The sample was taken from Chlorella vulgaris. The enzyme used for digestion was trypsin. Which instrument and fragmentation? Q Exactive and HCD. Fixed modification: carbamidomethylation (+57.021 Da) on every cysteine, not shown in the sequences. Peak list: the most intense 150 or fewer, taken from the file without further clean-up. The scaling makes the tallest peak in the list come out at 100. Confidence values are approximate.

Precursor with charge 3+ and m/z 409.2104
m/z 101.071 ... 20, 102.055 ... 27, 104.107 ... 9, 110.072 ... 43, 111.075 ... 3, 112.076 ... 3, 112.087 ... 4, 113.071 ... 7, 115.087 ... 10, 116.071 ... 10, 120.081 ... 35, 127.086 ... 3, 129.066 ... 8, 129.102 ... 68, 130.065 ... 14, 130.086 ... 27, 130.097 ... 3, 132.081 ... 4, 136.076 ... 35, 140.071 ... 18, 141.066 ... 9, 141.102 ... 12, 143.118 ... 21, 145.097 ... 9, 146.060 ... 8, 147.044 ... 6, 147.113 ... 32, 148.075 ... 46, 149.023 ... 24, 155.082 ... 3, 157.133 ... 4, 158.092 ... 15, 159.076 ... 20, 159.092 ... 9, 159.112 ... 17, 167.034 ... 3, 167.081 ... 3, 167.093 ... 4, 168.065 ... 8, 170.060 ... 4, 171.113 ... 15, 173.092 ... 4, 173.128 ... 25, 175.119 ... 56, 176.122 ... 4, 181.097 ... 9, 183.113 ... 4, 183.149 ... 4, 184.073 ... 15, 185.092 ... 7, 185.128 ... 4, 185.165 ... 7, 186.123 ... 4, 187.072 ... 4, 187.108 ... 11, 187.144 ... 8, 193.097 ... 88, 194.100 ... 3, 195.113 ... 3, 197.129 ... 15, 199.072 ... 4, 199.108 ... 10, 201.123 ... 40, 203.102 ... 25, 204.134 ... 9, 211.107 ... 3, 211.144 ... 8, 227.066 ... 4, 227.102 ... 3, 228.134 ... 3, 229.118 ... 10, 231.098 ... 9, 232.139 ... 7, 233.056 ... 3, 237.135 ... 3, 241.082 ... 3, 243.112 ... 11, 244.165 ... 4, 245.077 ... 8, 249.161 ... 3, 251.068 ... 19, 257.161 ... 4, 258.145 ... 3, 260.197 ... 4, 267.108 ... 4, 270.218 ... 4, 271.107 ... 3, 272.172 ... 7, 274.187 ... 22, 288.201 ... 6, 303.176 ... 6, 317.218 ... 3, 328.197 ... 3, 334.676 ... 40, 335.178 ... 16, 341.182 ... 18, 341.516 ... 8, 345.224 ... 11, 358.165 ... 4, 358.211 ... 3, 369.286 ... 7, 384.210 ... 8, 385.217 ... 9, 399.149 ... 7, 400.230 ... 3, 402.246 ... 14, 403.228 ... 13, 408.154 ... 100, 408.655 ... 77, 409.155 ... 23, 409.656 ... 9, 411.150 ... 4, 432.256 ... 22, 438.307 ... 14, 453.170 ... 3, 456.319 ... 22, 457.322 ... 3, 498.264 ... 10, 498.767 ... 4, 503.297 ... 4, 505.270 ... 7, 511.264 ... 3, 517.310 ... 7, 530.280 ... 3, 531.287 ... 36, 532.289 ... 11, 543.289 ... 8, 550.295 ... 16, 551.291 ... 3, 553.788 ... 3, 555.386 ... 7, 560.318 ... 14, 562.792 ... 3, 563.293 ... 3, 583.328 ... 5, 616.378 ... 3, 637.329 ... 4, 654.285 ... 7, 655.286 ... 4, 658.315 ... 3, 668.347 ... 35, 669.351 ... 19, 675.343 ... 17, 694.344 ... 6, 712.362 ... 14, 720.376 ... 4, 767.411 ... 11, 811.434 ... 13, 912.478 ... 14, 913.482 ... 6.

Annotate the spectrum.
  175.119 y1 +R
  303.176 y2 +Q
  402.246 y3 +V
  531.287 y4 +E
  668.347 y5 +H
  334.676 y5²⁺
  767.411 y6 +V
  384.210 y6²⁺
  498.264 y8²⁺ +DL
  562.792 y9²⁺ +E
  231.098 b2 +TE
  158.092 y1-NH3
  385.217 y3-NH3
  553.788 y9-H2O²⁺
  203.102 a2
  101.071 immonium Q
  102.055 immonium E
  110.072 immonium H
  112.087 immonium R-NH3
  111.075 immonium H M+1
  176.122 y1 M+1
  335.178 y5²⁺ M+1
  498.767 y8²⁺ M+1
  532.289 y4 M+1
  563.293 y9²⁺ M+1
  669.351 y5 M+1

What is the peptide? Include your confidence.
TEDLVHEVQR
How sure: 99%